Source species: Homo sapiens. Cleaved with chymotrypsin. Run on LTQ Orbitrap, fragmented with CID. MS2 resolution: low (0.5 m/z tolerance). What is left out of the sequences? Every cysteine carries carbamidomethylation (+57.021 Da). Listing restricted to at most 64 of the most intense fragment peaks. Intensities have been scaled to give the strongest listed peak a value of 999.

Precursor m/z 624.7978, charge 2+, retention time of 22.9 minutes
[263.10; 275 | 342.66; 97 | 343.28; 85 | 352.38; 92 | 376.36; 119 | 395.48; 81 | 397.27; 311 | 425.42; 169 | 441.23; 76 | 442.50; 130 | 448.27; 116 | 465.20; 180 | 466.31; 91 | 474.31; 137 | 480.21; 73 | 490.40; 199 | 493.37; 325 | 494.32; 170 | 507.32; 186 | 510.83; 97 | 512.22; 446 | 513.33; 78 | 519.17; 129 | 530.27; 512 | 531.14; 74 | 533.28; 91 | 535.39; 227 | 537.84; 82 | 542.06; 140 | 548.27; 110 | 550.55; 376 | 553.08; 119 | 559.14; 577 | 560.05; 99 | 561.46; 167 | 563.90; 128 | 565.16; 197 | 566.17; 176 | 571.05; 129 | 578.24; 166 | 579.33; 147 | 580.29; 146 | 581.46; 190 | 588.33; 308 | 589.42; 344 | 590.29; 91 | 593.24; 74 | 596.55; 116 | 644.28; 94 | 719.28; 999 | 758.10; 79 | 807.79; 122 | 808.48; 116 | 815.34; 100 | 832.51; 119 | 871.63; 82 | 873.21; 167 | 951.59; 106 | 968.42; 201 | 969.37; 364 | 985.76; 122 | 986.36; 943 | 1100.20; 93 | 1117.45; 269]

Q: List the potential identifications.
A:
1. NSNTLNNDIML - confident, 99%

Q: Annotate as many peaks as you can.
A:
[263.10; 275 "y2" | 342.66; 97 "?" | 343.28; 85 "?" | 352.38; 92 "?" | 376.36; 119 "?" | 395.48; 81 "?" | 397.27; 311 "?" | 425.42; 169 "?" | 441.23; 76 "?" | 442.50; 130 "?" | 448.27; 116 "?" | 465.20; 180 "?" | 466.31; 91 "?" | 474.31; 137 "?" | 480.21; 73 "?" | 490.40; 199 "?" | 493.37; 325 "?" | 494.32; 170 "?" | 507.32; 186 "?" | 510.83; 97 "?" | 512.22; 446 "b5-H2O" | 513.33; 78 "?" | 519.17; 129 "?" | 530.27; 512 "b5" | 531.14; 74 "b5 13C" | 533.28; 91 "?" | 535.39; 227 "?" | 537.84; 82 "?" | 542.06; 140 "?" | 548.27; 110 "?" | 550.55; 376 "?" | 553.08; 119 "?" | 559.14; 577 "?" | 560.05; 99 "?" | 561.46; 167 "?" | 563.90; 128 "?" | 565.16; 197 "?" | 566.17; 176 "?" | 571.05; 129 "?" | 578.24; 166 "?" | 579.33; 147 "?" | 580.29; 146 "?" | 581.46; 190 "?" | 588.33; 308 "?" | 589.42; 344 "?" | 590.29; 91 "?" | 593.24; 74 "?" | 596.55; 116 "?" | 644.28; 94 "b6" | 719.28; 999 "y6" | 758.10; 79 "?" | 807.79; 122 "?" | 808.48; 116 "?" | 815.34; 100 "y7-NH3" | 832.51; 119 "y7" | 871.63; 82 "?" | 873.21; 167 "b8" | 951.59; 106 "?" | 968.42; 201 "b9-H2O" | 969.37; 364 "b9-NH3" | 985.76; 122 "?" | 986.36; 943 "b9" | 1100.20; 93 "?" | 1117.45; 269 "b10"]

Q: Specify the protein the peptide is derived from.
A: Serine protease 1 (PRSS1, P00760, Bos taurus), residues 100 to 110.

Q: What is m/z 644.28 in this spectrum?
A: For m/z 644.28, the assignment is b6: the first 6 residues (NSNTLN), charge 1+.

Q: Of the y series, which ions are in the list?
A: y2, y6 and y7.